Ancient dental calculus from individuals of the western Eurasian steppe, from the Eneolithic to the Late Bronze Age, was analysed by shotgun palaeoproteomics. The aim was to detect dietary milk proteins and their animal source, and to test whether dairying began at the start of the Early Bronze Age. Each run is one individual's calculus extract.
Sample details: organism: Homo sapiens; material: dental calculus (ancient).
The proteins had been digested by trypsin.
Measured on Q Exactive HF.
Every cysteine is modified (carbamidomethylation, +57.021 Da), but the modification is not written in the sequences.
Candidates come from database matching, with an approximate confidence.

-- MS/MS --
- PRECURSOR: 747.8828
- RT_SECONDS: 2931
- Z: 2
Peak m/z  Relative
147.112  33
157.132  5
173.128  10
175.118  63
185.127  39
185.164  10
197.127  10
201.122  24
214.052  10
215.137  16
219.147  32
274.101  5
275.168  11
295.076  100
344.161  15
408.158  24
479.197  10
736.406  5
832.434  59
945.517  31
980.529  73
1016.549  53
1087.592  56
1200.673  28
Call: M[Oxidation]M[Oxidation]LAAITVEEVAGK
Conf.: very high, 99%
Could also be: none in contention
Elemental formula: C63H111N15O22S2
Calculated monoisotopic mass: 1493.7470 Da
Matched intensity: 73%
Bonds covered: 7 of 13
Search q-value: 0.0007
Precursor neutral mass: 1493.751 Da
Order not fixed by the main ion series: T7-V11, A12-G13
Identified fragments: 147.112 [y1], 275.168 [y3], 832.434 [y8], 945.517 [y9], 1016.549 [y10], 1087.592 [y11], 1200.673 [y12], 295.076 [b2], 408.158 [b3], 479.197 [b4], 344.161 [b3-CH4SO], 157.132 [int(LA-CO)], 173.128 [int(TV-CO)], 185.127 [int(LA)], 197.127 [int(IT-H2O)], 201.122 [int(TV)], 215.137 [int(IT)]